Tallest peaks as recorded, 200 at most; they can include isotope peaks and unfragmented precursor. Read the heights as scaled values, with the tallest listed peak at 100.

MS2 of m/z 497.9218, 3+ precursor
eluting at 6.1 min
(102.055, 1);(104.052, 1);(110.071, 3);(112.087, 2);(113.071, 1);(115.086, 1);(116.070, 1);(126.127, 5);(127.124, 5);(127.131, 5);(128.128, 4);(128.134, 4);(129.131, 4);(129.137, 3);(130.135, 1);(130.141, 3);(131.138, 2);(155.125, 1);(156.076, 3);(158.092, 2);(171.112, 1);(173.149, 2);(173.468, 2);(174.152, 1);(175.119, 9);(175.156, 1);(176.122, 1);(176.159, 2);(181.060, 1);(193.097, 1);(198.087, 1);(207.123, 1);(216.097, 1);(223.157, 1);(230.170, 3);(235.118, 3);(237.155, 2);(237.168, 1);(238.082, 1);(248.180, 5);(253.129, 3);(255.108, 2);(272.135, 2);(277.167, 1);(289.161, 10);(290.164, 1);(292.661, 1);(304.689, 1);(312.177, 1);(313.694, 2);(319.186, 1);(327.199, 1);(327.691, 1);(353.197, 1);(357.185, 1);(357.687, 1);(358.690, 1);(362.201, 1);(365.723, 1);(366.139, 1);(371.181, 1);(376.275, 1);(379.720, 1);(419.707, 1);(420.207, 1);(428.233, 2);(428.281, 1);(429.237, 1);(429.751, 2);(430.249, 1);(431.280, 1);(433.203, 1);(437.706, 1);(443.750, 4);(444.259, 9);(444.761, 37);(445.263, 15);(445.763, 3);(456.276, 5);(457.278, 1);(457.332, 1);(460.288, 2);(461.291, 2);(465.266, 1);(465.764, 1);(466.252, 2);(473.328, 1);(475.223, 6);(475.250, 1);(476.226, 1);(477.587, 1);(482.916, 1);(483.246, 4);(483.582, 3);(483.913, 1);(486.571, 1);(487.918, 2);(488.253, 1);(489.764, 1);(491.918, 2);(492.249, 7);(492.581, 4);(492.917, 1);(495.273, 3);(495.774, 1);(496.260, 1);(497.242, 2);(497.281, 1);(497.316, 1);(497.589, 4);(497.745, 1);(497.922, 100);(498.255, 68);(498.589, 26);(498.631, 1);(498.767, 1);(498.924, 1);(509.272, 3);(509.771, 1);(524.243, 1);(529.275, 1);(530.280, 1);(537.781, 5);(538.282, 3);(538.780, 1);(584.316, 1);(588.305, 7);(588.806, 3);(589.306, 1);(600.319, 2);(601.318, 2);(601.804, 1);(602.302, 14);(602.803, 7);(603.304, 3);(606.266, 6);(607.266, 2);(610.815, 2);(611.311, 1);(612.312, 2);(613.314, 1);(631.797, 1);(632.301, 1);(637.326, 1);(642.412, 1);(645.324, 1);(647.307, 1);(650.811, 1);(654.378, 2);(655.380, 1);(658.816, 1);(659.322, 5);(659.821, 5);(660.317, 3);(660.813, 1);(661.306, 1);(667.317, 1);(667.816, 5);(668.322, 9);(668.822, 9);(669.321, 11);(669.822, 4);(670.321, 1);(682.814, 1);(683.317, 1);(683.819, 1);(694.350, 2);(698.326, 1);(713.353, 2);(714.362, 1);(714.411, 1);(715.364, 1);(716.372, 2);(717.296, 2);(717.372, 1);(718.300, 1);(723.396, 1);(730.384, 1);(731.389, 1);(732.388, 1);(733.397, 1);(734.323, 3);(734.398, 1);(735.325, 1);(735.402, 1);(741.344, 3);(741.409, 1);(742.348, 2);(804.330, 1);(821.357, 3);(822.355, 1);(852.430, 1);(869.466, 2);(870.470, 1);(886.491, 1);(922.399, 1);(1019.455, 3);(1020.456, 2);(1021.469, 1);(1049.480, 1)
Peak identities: 102.055 = imm. E, 104.052 = imm. M, 112.087 = imm. R-17, 126.127 = reporter ion, 127.124 = reporter ion, 127.131 = reporter ion, 128.128 = reporter ion, 128.134 = reporter ion, 129.131 = reporter ion, 129.137 = reporter ion, 130.135 = reporter ion, 130.141 = reporter ion, 131.138 = reporter ion, 158.092 = y1-17, 175.119 = y1, 176.122 = y1 M+1, 230.170 = whole tag, 237.155 = b2^2, 272.135 = y2-17, 277.167 = b3-17^2, 289.161 = y2, 290.164 = y2 M+1, 327.199 = b4-18^2, 327.691 = b4-17^2, 379.720 = b5^2, 443.750 = b6^2, 456.276 = b2-17, 457.278 = b2-17 M+1, 475.223 = y4, 476.226 = y4 M+1, 491.918 = precursor-18^3, 492.249 = precursor-17^3, 492.581 = precursor-17^3 M+1, 492.917 = precursor-17^3 M+2, 497.922 = precursor^3, 498.255 = precursor^3 M+1, 498.589 = precursor^3 M+2, 498.924 = precursor^3 M+3, 509.272 = b7^2, 509.771 = b7^2 M+1, 537.781 = b8^2, 538.282 = b8^2 M+1, 538.780 = b8^2 M+2, 602.302 = b9^2, 602.803 = b9^2 M+1, 603.304 = b9^2 M+2, 606.266 = y5, 607.266 = y5 M+1, 650.811 = b10-17^2, 654.378 = b4-17, 655.380 = b4-17 M+1, 659.322 = b10^2, 659.821 = b10^2 M+1, 660.317 = b10^2 M+2, 660.813 = b10^2 M+3, 717.296 = y6-17, 718.300 = y6-17 M+1, 734.323 = y6, 735.325 = y6 M+1, 741.409 = b5-17, 804.330 = y7-17, 821.357 = y7, 822.355 = y7 M+1, 869.466 = b6-17, 870.470 = b6-17 M+1, 886.491 = b6, 922.399 = y8, 1019.455 = y9, 1020.456 = y9 M+1
Sequences that fit:
#1 (tmt)-SRPTSQMGENR 99%
Elemental formula: C56[13C]4H103N20[15N]O21S | Theoretical neutral mass: 1490.7463 Da | Matched intensity: 60% | Backbone bonds with an ion: 9 of 10 | Source protein: ubiquitinyl hydrolase 1 (CTHT_0028630, G0S7S3) | Position in protein: 703-713 | Measured neutral mass: 1490.744 Da

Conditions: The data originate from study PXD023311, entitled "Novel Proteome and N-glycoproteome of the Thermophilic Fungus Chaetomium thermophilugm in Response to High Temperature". Origin (species): Thermochaetoides thermophila. The sample: strain: CGMCC 3.17990; material: mycelium; medium: CCM medium; time: 3 days growth; temperature: 30, 50 and 55 °C mixed in one TMT set; fraction: 2. The proteins had been digested by trypsin. Instrument = Q Exactive Plus; fragmentation = HCD.